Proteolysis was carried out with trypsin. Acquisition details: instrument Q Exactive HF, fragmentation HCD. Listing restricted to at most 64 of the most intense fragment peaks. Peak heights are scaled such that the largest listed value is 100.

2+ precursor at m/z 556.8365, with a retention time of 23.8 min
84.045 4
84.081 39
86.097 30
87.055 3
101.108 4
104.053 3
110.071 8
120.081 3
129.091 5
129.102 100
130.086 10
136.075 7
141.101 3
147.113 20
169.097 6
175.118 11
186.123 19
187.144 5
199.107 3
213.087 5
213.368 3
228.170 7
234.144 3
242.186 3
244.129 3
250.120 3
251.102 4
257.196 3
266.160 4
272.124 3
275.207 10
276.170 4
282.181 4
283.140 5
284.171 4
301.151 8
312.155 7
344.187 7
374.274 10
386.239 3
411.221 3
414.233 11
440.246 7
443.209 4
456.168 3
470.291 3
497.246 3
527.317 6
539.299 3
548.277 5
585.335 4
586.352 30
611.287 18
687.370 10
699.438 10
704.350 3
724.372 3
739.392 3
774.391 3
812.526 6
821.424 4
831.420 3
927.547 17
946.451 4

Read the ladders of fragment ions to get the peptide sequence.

At charge 2+, a precursor m/z of 556.8365 gives a neutral mass of 1111.658 Da.

y ions read from the C-terminal end; the starting point is water plus a proton (19.018):
y1 147.113: +128.095 = K
y2 275.207: +128.094 = K
y3 374.274: +99.067 = V
y5 586.352: +212.078 = perhaps D + P (order unknown)
y6 699.438: +113.086 = L/I
y7 812.526: +113.088 = L/I
y8 927.547: +115.021 = D
What remains between the final y ion and the whole peptide (MH+)? 185.12 = perhaps G + K (order unknown)

b ladder from the N-terminus, baseline proton = 1.007:
b2 186.123: +185.116 = perhaps G + K (order unknown)
b3 301.151: +115.028 = D
b4 414.233: +113.082 = L/I
b5 527.317: +113.084 = L/I
b7 739.392: +212.075 = perhaps D + P (order unknown)
MH+ - H2O - last b ion: 355.26 = an open gap

Partial sequence: [185.116 Da]DLL[212.075 Da]VKK. Each L may be isoleucine.

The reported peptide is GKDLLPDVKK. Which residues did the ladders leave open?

185.116 Da is GK, whose residues add up to 185.116.
212.075 Da is PD, whose residues add up to 212.080.
The whole peptide comes to 1111.660 Da, against 1111.658 measured.

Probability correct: 99%
Interpreted peaks: 84.081 imm. K-NH3, 86.097 imm. L/I, 101.108 imm. K, 129.102 y1-H2O, 130.086 y1-NH3, 147.113 y1, 169.097 b2-NH3, 186.123 b2, 257.196 y2-H2O, 275.207 y2, 283.140 b3-H2O, 301.151 b3, 312.155 PDV internal, 374.274 y3, 386.239 a4, 411.221 b8-NH3²⁺, 414.233 b4, 440.246 PDVK internal, 527.317 b5, 586.352 y5, 699.438 y6, 739.392 b7, 812.526 y7, 927.547 y8